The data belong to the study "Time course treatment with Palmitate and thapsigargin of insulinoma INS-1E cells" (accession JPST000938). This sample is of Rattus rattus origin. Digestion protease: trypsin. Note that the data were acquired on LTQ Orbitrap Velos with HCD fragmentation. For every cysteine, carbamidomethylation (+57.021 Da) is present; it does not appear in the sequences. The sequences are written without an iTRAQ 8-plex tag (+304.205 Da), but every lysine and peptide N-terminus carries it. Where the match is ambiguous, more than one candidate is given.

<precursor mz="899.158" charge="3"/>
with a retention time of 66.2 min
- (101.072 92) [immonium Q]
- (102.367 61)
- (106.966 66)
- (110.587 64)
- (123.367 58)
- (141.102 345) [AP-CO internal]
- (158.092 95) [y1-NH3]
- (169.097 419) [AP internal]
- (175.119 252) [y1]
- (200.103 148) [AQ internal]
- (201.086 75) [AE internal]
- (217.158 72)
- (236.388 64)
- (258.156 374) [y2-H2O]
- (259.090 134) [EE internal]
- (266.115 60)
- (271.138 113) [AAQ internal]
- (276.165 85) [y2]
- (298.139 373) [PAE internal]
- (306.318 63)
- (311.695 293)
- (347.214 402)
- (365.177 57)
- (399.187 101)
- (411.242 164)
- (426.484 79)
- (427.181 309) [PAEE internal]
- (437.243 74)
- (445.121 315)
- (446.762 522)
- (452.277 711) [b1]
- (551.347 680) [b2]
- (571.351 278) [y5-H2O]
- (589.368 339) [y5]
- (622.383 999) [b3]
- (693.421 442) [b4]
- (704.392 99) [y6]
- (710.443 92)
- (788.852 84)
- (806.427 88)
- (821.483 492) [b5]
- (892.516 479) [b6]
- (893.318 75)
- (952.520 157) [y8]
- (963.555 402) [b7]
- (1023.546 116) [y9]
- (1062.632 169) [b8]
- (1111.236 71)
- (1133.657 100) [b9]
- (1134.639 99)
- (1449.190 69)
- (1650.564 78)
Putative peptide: FVAAQAAVAPAEELAFTDSLITR
Probability correct: 0.99
Elemental formula: C115[13C]7H195N30[15N]O37
Precursor neutral mass: 2694.452 Da
Order not fixed by the main ion series: P10-L14, F16-T17, S19-I21